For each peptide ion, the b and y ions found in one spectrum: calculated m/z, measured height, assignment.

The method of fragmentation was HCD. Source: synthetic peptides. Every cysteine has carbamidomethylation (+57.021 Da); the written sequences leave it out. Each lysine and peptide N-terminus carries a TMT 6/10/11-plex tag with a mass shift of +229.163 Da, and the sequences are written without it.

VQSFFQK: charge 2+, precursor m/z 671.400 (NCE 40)
329.239	100.0 b1
457.297	75.0 b2
376.276	62.0 y1
544.329	61.0 b3
691.398	44.0 b4
504.334	42.0 y2
651.403	41.0 y3
838.466	22.0 b5
885.503	22.0 y5
798.471	18.0 y4
1013.562	18.0 y6
966.525	11.0 b6

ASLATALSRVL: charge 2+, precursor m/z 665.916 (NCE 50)
572.361	100.0 b4
673.408	90.0 b5
388.239	81.0 b2
501.323	79.0 b3
301.207	62.0 b1
744.445	41.0 b6
231.170	23.0 y2
474.303	11.0 y4
830.509	9.0 y8
857.529	8.0 b7
944.561	7.0 b8
658.425	6.0 y6
132.102	4.0 y1
587.388	4.0 y5
759.472	4.0 y7
1030.625	4.0 y10

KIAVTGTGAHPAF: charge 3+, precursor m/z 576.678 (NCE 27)
629.400	100.0 b9 2+
334.176	81.0 y3
697.930	76.0 b10 2+
593.882	28.0 b8 2+
1257.793	13.0 b9
435.812	7.0 b4 2+
386.278	6.0 b3 2+
237.123	5.0 y2
166.086	4.0 y1
294.218	3.0 b1 2+
486.336	3.0 b5 2+
350.760	2.0 b2 2+
471.235	2.0 y4
870.618	2.0 b4
514.847	1.0 b6 2+
587.428	1.0 b1
771.549	1.0 b3
858.410	1.0 y9
1186.756	1.0 b8